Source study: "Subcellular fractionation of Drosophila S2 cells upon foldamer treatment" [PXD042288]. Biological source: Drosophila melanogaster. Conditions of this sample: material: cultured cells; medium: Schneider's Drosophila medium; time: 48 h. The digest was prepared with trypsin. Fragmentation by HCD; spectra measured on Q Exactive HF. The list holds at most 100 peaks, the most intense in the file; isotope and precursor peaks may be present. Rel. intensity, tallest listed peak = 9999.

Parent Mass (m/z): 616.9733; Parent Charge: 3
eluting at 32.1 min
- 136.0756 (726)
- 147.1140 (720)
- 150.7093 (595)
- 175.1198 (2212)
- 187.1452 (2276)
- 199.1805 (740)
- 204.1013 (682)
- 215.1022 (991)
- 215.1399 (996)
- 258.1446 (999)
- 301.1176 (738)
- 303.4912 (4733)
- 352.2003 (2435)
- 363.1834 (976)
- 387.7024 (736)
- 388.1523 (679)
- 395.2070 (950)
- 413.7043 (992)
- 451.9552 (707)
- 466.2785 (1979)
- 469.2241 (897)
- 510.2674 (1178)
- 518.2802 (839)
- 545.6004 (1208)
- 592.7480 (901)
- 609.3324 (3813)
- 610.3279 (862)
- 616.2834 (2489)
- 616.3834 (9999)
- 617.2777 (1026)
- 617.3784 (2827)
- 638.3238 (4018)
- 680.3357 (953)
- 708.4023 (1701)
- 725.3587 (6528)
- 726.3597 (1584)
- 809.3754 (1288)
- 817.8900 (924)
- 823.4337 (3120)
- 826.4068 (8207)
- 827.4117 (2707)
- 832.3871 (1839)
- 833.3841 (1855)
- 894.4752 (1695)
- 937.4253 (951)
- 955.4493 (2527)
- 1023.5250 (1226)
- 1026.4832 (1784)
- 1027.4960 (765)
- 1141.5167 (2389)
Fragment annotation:
826.4068,y7
725.3587,y6
638.3238,y5
609.3324,b6
823.4337,b8
827.4117,y7 isotope
955.4493,y8
352.2003,b3
1141.5167,y10
187.1452,a2
175.1198,y1
466.2785,y3
1026.4832,y9
708.4023,b7
894.4752,b9
726.3597,y6 isotope
809.3754,y7-NH3
1023.5250,b10
545.6004,y15 3+
510.2674,b5
258.1446,int. SAV
215.1399,b2
413.7043,y7 2+
215.1022,int. VD
363.1834,y6 2+
937.4253,y8-H2O
395.2070,int. HSAV
817.8900,y15 2+
469.2241,y8-H2O 2+
136.0756,imm Y
Leading candidate: TLHSAVVDAETSGDYKR
Confidence: 99%
Lower-ranked matches: none in contention
Modifications: none; Formula: C78H125N23O29; Calculated monoisotopic mass: 1847.9014 Da; Precursor error: -1.8 ppm; Cleavages seen: 12 of 16; Protein: Annexin B10 (AnxB10, P22465); Organism: Drosophila melanogaster